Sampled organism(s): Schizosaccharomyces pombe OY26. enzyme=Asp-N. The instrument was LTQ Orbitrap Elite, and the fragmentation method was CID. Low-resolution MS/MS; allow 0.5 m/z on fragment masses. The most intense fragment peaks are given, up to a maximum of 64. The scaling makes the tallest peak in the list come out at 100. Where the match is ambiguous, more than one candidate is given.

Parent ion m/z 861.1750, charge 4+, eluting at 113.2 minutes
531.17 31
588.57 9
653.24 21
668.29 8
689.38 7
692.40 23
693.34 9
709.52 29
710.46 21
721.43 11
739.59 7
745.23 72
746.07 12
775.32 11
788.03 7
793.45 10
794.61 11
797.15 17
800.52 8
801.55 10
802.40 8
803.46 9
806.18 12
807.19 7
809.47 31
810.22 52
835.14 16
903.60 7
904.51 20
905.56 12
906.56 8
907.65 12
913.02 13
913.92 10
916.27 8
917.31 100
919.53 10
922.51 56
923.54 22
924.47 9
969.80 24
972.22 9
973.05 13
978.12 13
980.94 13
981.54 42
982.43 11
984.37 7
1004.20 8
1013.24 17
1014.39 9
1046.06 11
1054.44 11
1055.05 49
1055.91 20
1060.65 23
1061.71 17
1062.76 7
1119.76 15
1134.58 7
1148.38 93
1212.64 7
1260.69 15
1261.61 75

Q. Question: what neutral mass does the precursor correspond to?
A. Using (m/z − 1.00728) × 4, the mass is 3440.671 Da.

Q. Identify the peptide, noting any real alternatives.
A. {"DKYEGVTEPEGEFELTEAIEDGPRPFKVFL": "99%"}

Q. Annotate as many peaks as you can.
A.
1148.38,b10
745.23,y13^2
922.51,b8
1055.05,y18^2
531.17,y9^2
809.47,y14^2
709.52,y12^2
969.80,y26^3
1060.65,y9
692.40,b6
923.54,b8 isotope
653.24,y5 or y11^2
1061.71,y9 isotope
1013.24,b18^2
1260.69,y22^2
913.02,b16^2
980.94,y17^2
806.18,b14^2
775.32,b7-18
793.45,b7
588.57,y10^2
693.34,b6 isotope
1004.20,b18-18^2

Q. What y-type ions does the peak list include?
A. y9, y10, y12, y13, y14, y17, y18, y22 and y26.

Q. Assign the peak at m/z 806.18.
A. For m/z 806.18, the assignment is b14^2: the first 14 residues (DKYEGVTEPEGEFE), charge 2+.

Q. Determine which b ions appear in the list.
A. b6, b7, b8, b10, b14, b16 and b18.

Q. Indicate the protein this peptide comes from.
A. Large ribosomal subunit protein uL18A (rpl501, P52822), residues 117 to 146 (shared; other genes: 1).